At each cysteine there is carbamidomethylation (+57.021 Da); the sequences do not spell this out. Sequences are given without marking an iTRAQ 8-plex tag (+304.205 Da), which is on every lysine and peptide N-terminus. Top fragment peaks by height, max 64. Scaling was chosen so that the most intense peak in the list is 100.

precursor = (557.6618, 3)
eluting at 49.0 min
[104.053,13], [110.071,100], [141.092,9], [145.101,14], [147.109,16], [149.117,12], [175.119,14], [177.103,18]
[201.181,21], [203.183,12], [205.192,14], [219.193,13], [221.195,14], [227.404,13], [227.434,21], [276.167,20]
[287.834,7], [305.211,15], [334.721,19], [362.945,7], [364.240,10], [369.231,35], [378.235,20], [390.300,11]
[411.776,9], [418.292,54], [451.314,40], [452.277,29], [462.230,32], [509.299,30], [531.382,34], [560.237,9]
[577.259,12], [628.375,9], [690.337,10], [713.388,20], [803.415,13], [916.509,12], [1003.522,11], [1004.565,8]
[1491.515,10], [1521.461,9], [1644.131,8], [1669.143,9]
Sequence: ILHSILLN[Deamidated]GETR (confidence 99%)
Precursor mass error: -2.0 ppm
Matched intensity: 52%
Bond coverage: 10 of 11
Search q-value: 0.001
From protein: Ubiquitin conjugation factor E4 (UBE4B, A0A8C2R529)
Organism: Capra hircus
Precursor neutral mass: 1669.964 Da
Order not fixed by the main ion series: G9-E10
Explained peaks: 110.071 immonium H | 418.292 b1 | 369.231 b4-18^2+ | 531.382 b2 | 462.230 y4 | 276.167 y2 | 378.235 b4^2+ | 334.721 b3^2+ | 305.211 whole tag | 175.119 y1 | 803.415 y7 | 916.509 y8 | 577.259 y5 | 1003.522 y9 | 390.300 a1 | 690.337 y6 | 560.237 y5-17

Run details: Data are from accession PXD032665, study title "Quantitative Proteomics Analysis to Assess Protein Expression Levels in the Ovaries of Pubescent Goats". Biological source: Capra hircus. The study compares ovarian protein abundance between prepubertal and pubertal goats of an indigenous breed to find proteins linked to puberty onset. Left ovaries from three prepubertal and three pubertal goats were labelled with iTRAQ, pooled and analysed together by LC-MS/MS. Experimental condition: strain: Anhui white goat; material: ovary; itraq mix: prepubertal and pubertal ovaries. Peptides were produced with trypsin as the protease. Data acquired on Q Exactive HF.